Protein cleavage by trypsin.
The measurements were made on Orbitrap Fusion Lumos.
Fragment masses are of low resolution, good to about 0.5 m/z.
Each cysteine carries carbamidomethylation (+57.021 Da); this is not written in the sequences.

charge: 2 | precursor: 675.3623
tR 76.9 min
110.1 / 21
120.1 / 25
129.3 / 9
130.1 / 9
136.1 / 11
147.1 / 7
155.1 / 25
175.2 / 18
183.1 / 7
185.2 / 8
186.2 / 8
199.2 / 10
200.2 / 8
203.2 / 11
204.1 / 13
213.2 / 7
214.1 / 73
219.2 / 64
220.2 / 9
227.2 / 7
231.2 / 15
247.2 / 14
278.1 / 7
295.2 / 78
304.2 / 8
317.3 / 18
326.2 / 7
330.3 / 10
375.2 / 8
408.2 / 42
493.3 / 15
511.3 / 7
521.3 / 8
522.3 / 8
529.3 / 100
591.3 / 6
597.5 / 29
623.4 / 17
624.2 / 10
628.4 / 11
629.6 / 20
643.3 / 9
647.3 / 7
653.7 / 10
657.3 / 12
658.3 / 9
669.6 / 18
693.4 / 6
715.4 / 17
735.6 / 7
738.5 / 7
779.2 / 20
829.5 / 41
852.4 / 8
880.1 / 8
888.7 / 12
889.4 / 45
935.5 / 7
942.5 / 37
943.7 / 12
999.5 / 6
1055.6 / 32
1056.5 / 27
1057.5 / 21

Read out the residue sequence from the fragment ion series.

The precursor ion at m/z 675.3623 carries charge 2+, so its neutral mass is 1348.710 Da.

Take water plus a proton (19.018) as the start and read the y series from the C-terminus:
y1 147.1: +128.1 = K/Q
y2 204.1: +57.0 = G
y3 317.3: +113.2 = L/I
y5 529.3: +212.0 = maybe D + P, or L/I + V; order not shown
y6 628.4: +99.1 = V
y7 715.4: +87.0 = S
y8 829.5: +114.1 = N
y9 942.5: +113.0 = L/I
y10 1055.6: +113.1 = L/I
Gap from the last y ion to MH+: 294.1 = maybe F + F, or F + M(+15.99), or M + Y, or M(+15.99) + M(+15.99); order not shown

b series, N-terminal residue first, counted from a proton (1.007):
b2 295.2: +294.2 = maybe F + F, or F + M(+15.99), or M + Y, or M(+15.99) + M(+15.99); order not shown
b3 408.2: +113.0 = L/I
b4 521.3: +113.1 = L/I

What the steps support is [294.2 Da]LLNSV[212.0 Da]LG(K/Q); they leave the rest open. Mass does not tell L from I, so L stands for either.

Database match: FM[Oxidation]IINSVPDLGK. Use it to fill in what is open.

Gap 294.2 -> FM[Oxidation] (294.104)
Gap 212.0 -> PD (212.080)
The whole peptide comes to 1348.706 Da, against 1348.710 measured.

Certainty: confident
Peak labels: 147.1 y1, 204.1 y2, 317.3 y3, 529.3 y5, 628.4 y6, 715.4 y7, 829.5 y8, 942.5 y9, 1055.6 y10, 295.2 b2, 408.2 b3, 521.3 b4, 511.3 y5-18, 278.1 b2-17, 493.3 a4